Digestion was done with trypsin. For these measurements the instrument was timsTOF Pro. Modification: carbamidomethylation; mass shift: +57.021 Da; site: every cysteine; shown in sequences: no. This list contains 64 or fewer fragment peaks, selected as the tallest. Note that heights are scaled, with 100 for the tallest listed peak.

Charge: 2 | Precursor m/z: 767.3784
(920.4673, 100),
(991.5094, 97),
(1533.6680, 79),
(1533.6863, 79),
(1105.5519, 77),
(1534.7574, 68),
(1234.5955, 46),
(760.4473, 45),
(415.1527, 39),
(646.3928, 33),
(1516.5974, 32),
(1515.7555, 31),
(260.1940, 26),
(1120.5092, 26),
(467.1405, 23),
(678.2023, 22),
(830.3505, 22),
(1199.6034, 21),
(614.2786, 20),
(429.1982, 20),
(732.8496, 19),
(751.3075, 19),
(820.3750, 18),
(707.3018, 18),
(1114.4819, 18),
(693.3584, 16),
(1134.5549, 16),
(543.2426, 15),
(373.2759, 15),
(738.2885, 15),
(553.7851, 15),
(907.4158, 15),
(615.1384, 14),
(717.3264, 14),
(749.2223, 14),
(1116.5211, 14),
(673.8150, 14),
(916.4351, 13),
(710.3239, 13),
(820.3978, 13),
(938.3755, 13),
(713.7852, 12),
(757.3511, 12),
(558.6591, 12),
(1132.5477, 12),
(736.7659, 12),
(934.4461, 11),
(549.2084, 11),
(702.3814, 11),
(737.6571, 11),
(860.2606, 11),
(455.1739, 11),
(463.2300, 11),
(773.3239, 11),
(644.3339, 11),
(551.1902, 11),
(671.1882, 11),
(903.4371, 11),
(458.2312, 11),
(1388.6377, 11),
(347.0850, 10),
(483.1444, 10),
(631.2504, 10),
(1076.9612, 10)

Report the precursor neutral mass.
It comes to 1532.742 Da, via (m/z − 1.00728) × 2.

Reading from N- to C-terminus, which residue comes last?
The residue is lysine (K).

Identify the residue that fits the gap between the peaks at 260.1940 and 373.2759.
The spacing of 113.0819 matches leucine or isoleucine (L/I), whose residue mass is 113.0841.

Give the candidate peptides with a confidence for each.
AVEENACNCLLLK, 99%

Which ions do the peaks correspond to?
260.1940 (y2), 373.2759 (y3), 429.1982 (b4), 543.2426 (b5), 614.2786 (b6), 646.3928 (y5), 673.8150 (y11-NH3^2+), 760.4473 (y6), 903.4371 (y7-NH3), 920.4673 (y7), 991.5094 (y8), 1105.5519 (y9), 1234.5955 (y10)

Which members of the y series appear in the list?
y2, y3, y5, y6, y7, y8, y9 and y10.

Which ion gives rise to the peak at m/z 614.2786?
Ion b6 is the peak at m/z 614.2786: the first 6 residues (AVEENA), charge 1+.

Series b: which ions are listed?
b4, b5 and b6.